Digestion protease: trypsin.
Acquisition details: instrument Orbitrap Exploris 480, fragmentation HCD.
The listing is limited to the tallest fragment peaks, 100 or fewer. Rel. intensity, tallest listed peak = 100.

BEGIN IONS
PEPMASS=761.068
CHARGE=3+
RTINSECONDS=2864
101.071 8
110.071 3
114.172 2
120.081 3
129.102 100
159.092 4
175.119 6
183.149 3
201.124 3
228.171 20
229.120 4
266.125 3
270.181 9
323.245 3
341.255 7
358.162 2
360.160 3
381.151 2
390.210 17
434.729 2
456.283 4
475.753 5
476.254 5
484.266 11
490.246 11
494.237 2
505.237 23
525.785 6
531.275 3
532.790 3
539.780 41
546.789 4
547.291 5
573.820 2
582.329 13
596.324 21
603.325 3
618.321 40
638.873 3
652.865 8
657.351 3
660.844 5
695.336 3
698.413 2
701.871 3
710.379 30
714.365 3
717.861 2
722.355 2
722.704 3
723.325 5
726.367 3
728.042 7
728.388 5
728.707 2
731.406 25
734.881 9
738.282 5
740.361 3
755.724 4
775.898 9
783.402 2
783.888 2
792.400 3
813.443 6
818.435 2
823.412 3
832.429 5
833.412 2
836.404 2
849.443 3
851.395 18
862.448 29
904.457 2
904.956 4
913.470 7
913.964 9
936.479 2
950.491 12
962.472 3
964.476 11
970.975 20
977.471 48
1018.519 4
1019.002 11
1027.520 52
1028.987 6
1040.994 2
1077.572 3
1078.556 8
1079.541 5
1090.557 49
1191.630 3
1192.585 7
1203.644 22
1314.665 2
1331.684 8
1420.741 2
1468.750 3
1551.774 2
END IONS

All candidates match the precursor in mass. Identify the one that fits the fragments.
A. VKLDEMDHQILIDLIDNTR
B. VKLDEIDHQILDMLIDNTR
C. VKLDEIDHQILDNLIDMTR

B

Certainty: almost certain, 99%
Fragment annotation: y17²⁺ (1027.520); y9 (1090.557); y8 (977.471); b9²⁺ (539.780); y5 (618.321); b12²⁺ (710.379); y7 (862.448); y6 (731.406); y4 (505.237); y10 (1203.644); b10²⁺ (596.324); b2 (228.171); y16²⁺ (970.975); y3 (390.210); b8 (950.491); y17-NH3²⁺ (1019.002); y12²⁺ (734.881); b13²⁺ (775.898); y15²⁺ isotope (913.964); immonium Q (101.071); b11²⁺ (652.865); b9 (1078.556); b3 (341.255); y18³⁺ (728.042); y15²⁺ (913.470); y1 (175.119); b7 (813.443); b8²⁺ isotope (476.254); b8²⁺ (475.753); y15-NH3²⁺ (904.956); b4 (456.283); int LD (229.120); y17-H2O²⁺ (1018.519); immonium H (110.071); y16-NH3²⁺ (962.472); y12-NH3²⁺ (726.367); y12 (1468.750); b12-NH3²⁺ (701.871); b10 (1191.630); b3-H2O (323.245); y13²⁺ (792.400); int LD-CO (201.124); y11-H2O²⁺ (657.351); int HQ (266.125); int LDM (360.160); int IDHQ (494.237); y15-H2O²⁺ (904.457); y11-NH3 (1314.665); int DHQ (381.151); int LDE (358.162); b6 (698.413); y13-NH3²⁺ (783.888)